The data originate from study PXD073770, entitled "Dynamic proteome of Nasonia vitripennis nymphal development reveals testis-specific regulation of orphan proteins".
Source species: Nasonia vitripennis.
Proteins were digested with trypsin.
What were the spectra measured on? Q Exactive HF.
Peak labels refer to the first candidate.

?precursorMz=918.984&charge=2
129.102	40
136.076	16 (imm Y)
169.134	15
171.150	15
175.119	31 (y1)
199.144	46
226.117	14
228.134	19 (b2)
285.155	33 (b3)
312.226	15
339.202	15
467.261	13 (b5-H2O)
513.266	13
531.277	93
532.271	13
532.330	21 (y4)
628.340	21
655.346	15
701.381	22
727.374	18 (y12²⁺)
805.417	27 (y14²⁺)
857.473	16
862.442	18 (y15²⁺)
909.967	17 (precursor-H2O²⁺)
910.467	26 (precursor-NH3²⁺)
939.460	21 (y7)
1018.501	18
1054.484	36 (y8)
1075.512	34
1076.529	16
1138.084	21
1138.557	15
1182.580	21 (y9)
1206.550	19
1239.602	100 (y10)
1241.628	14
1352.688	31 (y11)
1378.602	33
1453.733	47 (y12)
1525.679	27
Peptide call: LNGVTIGKDEYDIMLR [99%]
PTMs: none | Formula: C80H133N21O26S | Monoisotopic mass: 1835.9451 Da | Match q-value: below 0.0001 | Source protein: PurE domain-containing protein (100122105, A0A7M7G957) | Location: 149-164 | Precursor neutral mass: 1835.953 Da